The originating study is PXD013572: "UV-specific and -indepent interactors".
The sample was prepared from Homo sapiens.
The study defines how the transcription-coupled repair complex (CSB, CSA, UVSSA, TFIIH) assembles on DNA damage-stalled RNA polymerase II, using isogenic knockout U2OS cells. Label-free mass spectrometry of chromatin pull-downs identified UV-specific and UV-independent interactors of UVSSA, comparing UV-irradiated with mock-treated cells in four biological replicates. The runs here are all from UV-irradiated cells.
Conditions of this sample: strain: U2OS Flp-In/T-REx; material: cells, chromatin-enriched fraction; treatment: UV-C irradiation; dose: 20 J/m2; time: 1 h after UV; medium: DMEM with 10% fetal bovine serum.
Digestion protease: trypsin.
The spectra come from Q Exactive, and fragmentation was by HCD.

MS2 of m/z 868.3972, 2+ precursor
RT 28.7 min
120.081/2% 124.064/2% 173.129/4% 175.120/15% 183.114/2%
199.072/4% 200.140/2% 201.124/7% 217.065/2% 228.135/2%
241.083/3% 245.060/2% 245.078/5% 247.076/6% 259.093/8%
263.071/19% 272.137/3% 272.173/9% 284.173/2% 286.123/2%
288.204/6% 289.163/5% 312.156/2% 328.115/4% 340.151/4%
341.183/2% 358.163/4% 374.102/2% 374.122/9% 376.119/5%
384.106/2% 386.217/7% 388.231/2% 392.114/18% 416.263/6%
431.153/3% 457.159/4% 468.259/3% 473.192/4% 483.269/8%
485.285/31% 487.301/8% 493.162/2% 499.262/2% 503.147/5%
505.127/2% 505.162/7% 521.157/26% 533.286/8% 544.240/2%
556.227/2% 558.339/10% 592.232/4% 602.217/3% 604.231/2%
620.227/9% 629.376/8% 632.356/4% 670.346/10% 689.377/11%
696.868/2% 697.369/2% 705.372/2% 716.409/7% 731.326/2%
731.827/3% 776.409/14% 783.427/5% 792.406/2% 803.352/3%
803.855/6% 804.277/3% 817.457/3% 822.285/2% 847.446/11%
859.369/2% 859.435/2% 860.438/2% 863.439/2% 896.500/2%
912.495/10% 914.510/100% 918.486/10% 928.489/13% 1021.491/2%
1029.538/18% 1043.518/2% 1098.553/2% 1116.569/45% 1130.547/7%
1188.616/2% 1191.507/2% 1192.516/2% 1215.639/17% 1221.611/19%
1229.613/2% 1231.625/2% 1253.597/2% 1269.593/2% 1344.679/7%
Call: M[Oxidation]DEEVSDPTSAAAQLR 99%
Modifications: oxidation on M1 | Calculated monoisotopic mass: 1734.7730 Da | Precursor error: +3.9 ppm | Share of listed intensity explained: 57% | Cleavages seen: 14 of 15 | Organism: Homo sapiens | Precursor neutral mass: 1734.780 Da | Stretches of unproven order: M1-D2
What each peak is:
m/z 175.120: y1
m/z 199.072: b2-CH4SO
m/z 241.083: internal-EE-H2O
m/z 245.060: b2-H2O
m/z 245.078: internal-DE
m/z 259.093: internal-EE
m/z 263.071: b2
m/z 288.204: y2
m/z 328.115: b3-CH4SO
m/z 340.151: internal-EEV-H2O
m/z 358.163: internal-EEV
m/z 374.102: b3-H2O
m/z 374.122: internal-DEE
m/z 392.114: b3
m/z 416.263: y3
m/z 457.159: b4-CH4SO
m/z 473.192: internal-DEEV
m/z 487.301: y4
m/z 493.162: a4
m/z 503.147: b4-H2O
m/z 521.157: b4
m/z 556.227: b5-CH4SO
m/z 558.339: y5
m/z 592.232: a5
m/z 602.217: b5-H2O
m/z 620.227: b5
m/z 629.376: y6
m/z 716.409: y7
m/z 804.277: b7-H2O
m/z 817.457: y8
m/z 822.285: b7
m/z 896.500: y9-H2O
m/z 914.510: y9
m/z 1029.538: y10
m/z 1098.553: y11-H2O
m/z 1116.569: y11
m/z 1215.639: y12
m/z 1344.679: y13